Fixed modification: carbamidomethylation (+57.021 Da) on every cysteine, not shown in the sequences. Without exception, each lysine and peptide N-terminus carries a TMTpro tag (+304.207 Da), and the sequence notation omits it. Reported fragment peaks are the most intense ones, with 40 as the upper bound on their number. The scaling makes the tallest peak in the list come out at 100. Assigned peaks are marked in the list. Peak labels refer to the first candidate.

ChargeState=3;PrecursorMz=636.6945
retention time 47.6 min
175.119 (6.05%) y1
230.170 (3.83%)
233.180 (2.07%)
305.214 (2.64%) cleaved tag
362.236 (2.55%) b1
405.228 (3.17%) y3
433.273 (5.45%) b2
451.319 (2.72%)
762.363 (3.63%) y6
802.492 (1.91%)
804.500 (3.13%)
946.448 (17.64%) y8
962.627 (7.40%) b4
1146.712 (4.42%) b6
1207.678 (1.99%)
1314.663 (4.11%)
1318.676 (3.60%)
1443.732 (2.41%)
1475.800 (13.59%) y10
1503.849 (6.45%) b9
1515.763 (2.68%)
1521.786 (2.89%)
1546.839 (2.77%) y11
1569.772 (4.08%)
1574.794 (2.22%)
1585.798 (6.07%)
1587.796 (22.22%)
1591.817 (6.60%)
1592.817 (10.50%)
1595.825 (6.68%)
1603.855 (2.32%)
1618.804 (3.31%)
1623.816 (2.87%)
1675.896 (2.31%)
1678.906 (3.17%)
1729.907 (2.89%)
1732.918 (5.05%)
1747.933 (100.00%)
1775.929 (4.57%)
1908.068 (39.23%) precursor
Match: GAPKPSPMEVMR
Chance of being right: 99%
Formula: C71[13C]14H144N18[15N]4O22S2; Intensity explained: 35%; Bond coverage: 6 of 11; Order not fixed by the main ion series: P3-K4, P5-S6, P7-E9, V10-M11

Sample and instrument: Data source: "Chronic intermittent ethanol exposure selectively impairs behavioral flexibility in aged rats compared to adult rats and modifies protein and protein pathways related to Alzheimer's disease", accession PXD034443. Organism: Rattus norvegicus. Sample details: material: hippocampus; time: aged (70 weeks old at start); tmt mix: ethanol gavage and water gavage rats; fraction: 11. Cleavage enzyme: trypsin. MS/MS acquired on Q Exactive HF.